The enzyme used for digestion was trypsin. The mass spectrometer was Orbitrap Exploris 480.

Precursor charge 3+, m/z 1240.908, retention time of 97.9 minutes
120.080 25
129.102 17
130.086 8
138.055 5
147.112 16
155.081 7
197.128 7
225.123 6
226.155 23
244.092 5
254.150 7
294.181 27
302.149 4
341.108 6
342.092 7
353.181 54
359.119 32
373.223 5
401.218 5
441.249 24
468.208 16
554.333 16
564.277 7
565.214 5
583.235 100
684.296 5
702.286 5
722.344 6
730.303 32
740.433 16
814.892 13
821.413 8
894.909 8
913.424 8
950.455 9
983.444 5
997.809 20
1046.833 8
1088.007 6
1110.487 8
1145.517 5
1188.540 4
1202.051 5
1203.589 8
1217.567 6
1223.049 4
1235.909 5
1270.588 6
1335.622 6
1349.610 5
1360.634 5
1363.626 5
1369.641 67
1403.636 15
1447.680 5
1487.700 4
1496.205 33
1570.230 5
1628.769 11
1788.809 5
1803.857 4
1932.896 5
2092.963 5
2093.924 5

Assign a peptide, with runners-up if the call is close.
1. [Gln->pyro-Glu]-QIQDDFPGVPTHLDSAVEC[Carbamidomethyl]PKGEC[Carbamidomethyl]MADSVLFFK (confidence 99%)

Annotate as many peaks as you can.
imm. F 120.080
y1-H2O 129.102
y1-NH3 130.086
y1 147.112
PG internal 155.081
a2 197.128
b2 225.123
PK internal 226.155
QD internal 244.092
PGV internal 254.150
y2 294.181
FPG internal 302.149
b3 353.181
QDD internal 359.119
FPGV internal 401.218
y3 441.249
b4 468.208
y4 554.333
PTHLD internal 564.277
b5 583.235
b6 730.303
y6 740.433
y14++ 814.892
y15++ 894.909
b9 983.444
y19++ 1088.007
y20++ 1145.517
y21++ 1202.051
y10 1217.567
y22++ 1270.588
y24-H2O++ 1360.634
y24++ 1369.641
y12 1403.636
y26++ 1447.680
y27-NH3++ 1487.700
y27++ 1496.205
y14 1628.769
y15 1788.809
b17 1803.857
b18 1932.896

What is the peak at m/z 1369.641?
Peak at m/z 1369.641, assigned y24++: the last 24 residues (PTHLDSAVECPKGECMADSVLFFK), charge 2+.

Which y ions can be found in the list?
y1, y2, y3, y4, y6, y10, y12, y14, y15, y19, y20, y21, y22, y24, y26 and y27.

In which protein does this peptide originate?
Hemopexin (hpxb, A0A8C4HWD1), residues 147 to 179 (shared; other genes: 1).